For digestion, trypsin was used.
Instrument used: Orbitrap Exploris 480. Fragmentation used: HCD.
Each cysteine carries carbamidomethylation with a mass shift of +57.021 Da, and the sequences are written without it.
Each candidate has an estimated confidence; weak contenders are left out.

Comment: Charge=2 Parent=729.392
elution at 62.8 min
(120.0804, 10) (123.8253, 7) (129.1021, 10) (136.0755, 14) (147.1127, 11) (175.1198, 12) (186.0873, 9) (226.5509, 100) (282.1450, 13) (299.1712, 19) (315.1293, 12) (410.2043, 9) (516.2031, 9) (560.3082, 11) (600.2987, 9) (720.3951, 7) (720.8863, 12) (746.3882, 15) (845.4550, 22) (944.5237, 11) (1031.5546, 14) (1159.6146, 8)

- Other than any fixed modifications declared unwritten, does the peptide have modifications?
  Negative.

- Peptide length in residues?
  The peptide is 13 residues long.

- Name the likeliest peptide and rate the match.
    QGLQSVVWNEAVK (very strong, 99%)

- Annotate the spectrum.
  {"129.1021": "y1-H2O", "147.1127": "y1", "186.0873": "b2", "282.1450": "b3-NH3", "299.1712": "b3", "315.1293": "int NEA", "410.2043": "b4-NH3", "560.3082": "y5", "720.3951": "precursor-H2O++", "720.8863": "precursor-NH3++", "746.3882": "y6", "845.4550": "y7", "944.5237": "y8", "1031.5546": "y9", "1159.6146": "y10"}